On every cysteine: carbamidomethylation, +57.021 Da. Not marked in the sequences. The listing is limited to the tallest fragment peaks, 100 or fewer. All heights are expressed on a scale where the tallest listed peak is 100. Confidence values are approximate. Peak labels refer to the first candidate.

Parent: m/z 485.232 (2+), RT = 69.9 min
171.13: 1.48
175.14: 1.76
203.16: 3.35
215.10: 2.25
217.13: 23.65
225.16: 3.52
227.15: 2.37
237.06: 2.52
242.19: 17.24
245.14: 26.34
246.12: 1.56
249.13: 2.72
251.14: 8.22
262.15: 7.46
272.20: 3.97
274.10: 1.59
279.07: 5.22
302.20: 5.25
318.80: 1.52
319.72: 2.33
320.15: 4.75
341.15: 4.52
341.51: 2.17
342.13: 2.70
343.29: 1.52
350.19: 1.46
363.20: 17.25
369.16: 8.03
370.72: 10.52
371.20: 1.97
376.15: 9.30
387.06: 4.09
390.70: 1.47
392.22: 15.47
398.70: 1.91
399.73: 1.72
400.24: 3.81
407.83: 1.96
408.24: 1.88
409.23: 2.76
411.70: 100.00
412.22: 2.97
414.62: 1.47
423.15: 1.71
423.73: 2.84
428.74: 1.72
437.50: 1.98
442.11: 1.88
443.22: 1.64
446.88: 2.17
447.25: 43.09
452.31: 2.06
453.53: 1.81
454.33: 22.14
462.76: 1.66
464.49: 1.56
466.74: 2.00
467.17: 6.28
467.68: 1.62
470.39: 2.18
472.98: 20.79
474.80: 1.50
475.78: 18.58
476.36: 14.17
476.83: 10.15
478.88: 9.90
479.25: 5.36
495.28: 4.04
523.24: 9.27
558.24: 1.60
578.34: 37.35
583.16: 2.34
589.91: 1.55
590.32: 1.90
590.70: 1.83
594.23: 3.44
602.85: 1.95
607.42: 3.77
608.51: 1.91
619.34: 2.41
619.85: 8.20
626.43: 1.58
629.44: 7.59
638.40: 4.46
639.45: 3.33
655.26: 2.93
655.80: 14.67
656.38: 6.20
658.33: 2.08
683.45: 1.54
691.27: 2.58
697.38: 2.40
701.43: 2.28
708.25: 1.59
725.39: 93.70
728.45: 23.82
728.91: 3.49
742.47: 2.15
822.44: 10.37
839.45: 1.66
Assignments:
262.15	y2 +SR
376.15	y3 +N
447.25	y4 +A
578.34	y5 +M
725.39	y6 +F
363.20	y6^2
822.44	y7 +P
411.70	y7^2
245.14	b2 +FP
392.22	b3 +F
523.24	b4 +M
594.23	b5 +A
227.15	b2-H2O
691.27	b6-NH3
217.13	a2
495.28	a4
476.36	precursor-H2O^2
Match: FPFMANSR
ID confidence: high
Alternative assignments: none found
Modifications: none; Formula: C44H64N12O11S; Monoisotopic mass: 968.4538 Da; Share of listed intensity explained: 54%; Cleavages seen: 6 of 7; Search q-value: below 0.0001; Source protein: Dihydrolipoyl dehydrogenase (AB1Y20_007235, A0AB34ITY1); Position in protein: 420-427; Taxon: Prymnesium parvum; Measured neutral mass: 968.449 Da; Stretches of unproven order: S7-R8

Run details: The sample was taken from Prymnesium parvum. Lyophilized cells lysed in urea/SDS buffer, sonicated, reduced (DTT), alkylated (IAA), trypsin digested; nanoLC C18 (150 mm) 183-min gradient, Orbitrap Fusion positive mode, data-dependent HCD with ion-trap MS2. Sample conditions: strain: 12B1; material: lyophilized cell pellet; extract: tryptic peptides (urea/SDS lysate). The peptides come from proteins digested with trypsin. Fragment spectra were generated by CID and measured on Orbitrap Fusion. Fragment m/z values are accurate only to about 0.5.